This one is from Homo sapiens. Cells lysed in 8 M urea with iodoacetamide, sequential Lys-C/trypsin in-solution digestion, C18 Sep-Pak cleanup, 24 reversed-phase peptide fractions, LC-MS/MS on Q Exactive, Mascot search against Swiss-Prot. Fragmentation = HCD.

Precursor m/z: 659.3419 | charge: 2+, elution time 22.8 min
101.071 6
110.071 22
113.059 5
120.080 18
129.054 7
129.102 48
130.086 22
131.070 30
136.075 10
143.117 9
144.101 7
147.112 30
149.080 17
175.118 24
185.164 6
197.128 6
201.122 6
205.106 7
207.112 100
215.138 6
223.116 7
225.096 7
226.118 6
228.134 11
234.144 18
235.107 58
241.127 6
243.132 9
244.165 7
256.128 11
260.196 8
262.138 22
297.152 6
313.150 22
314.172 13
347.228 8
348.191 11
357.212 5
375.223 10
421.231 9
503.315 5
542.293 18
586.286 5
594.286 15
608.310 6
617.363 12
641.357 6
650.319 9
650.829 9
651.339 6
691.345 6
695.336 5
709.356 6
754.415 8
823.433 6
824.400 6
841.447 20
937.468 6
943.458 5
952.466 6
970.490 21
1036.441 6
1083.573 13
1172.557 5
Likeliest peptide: SFLESHNKLDK, 99%
Modifications: none; Formula: C58H92N16O19; Mass error: -2.4 ppm; Intensity explained: 59%; Bond coverage: 9 of 10; Source protein: Astrocytic phosphoprotein PEA-15 (PEA15, Q15121); Residues: 47-57; Protein's organism: Homo sapiens; Observed mass: 1316.669 Da; Residues the ladder does not order: S1-F2
Fragment assignments: a2 207.112; b2 235.107; y1-H2O 129.102; y1 147.112; y2 262.138; y1-NH3 130.086; imm H 110.071; y8 970.490; y7 841.447; y9++ 542.293; imm F 120.080; y9 1083.573; y5 617.363; b3 348.191; y3 375.223; precursor-NH3++ 650.829; y7++ 421.231; int LE 243.132; y6 754.415; int SH 225.096; y7-H2O 823.433; int LE-CO 215.138; y8-H2O 952.466; y4 503.315; b8 943.458; b10++ 586.286; y3-H2O 357.212